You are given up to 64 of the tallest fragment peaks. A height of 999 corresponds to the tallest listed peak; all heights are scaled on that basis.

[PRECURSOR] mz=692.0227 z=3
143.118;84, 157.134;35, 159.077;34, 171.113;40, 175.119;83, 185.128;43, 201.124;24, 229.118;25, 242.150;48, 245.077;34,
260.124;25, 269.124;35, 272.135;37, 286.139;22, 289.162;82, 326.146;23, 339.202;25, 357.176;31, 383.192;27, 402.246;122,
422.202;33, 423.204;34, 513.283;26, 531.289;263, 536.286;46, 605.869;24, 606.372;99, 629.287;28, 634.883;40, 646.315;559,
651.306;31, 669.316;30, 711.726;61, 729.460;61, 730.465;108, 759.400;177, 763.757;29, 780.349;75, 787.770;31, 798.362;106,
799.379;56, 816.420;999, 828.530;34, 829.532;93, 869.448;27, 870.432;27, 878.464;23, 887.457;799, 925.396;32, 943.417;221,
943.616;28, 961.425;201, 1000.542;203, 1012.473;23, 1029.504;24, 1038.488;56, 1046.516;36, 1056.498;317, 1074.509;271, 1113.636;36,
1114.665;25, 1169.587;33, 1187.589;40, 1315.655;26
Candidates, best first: {"AGGTGPLDEYLIAGLDEINR": 0.99}
Mods: none
Error: +4.1 ppm
Intensity explained: 84%
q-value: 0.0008
Observed mass: 2073.046 Da
Peptide ends: one end was not made by the enzyme
Stretches of unproven order: A1-D8
Matched peaks:
143.118  internal GL-CO
157.134  internal IA-CO
159.077  internal GT
171.113  internal GL
175.119  y1
185.128  internal IA
201.124  internal LD-CO
229.118  internal LD
242.150  internal IAG
245.077  internal DE
269.124  b4-H2O
272.135  y2-NH3
286.139  internal GLD
289.162  y2
326.146  b5-H2O
357.176  internal EIN
383.192  internal GPLD
402.246  y3
513.283  y4-H2O
531.289  y4
536.286  b7-H2O
629.287  y5-NH3
646.315  y5
651.306  b8-H2O
669.316  b8
759.400  y6
780.349  b9-H2O
798.362  b9
816.420  y7
869.448  y8-H2O
870.432  y8-NH3
887.457  y8
943.417  b10-H2O
961.425  b10
1000.542  y9
1046.516  a11
1056.498  b11-H2O
1074.509  b11
1169.587  b12-H2O
1187.589  b12
1315.655  b14

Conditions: Proteolysis: trypsin. The measurements used Q Exactive as the mass spectrometer and HCD for fragmentation.